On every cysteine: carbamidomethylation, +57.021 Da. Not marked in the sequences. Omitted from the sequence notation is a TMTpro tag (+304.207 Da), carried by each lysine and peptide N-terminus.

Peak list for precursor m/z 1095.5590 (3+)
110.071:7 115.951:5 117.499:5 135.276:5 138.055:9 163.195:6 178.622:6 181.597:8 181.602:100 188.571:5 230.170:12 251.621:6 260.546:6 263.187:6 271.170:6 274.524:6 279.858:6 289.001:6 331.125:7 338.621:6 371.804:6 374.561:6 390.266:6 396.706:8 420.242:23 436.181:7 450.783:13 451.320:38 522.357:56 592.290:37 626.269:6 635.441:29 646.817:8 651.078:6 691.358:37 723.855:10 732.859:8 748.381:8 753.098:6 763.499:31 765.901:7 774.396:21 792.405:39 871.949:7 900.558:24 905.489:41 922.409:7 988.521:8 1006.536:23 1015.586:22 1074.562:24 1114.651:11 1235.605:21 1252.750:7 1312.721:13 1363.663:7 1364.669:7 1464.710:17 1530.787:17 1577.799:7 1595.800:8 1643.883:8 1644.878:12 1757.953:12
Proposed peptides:
#1 DGDVTITNDGATILSMM[Oxidation]DVDHQIAK: uncertain
#2 DGDVTITNDGATILSM[Oxidation]MDVDHQIAK: uncertain
Protein match: T-complex protein 1 subunit epsilon (Cct5, P80316) | Residues: 65-89 | Observed mass: 3283.655 Da
Peaks accounted for for the first candidate: 451.320 y1 | 522.357 y2 | 635.441 y3 | 763.499 y4 | 900.558 y5 | 450.783 y5^2+ | 1015.586 y6 | 1114.651 y7 | 420.242 b1 | 592.290 b3 | 691.358 b4 | 792.405 b5 | 905.489 b6 | 1006.536 b7 | 1235.605 b9 | 1363.663 b11 | 1464.710 b12 | 1577.799 b13 | 1312.721 y9-CH4SO | 1530.787 y11-CH4SO | 1643.883 y12-CH4SO | 774.396 b5-H2O | 988.521 b7-H2O | 331.125 internal TND | 110.071 immonium H | 1364.669 b11 iso1 | 1644.878 y12-CH4SO iso1

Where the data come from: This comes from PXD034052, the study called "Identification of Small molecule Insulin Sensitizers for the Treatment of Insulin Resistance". Source species: Mus musculus. The sample: multiplex: pooled TMTpro-16plex channels of mixed experimental conditions. The protease here was trypsin. Instrument and fragmentation method: Orbitrap Eclipse, HCD.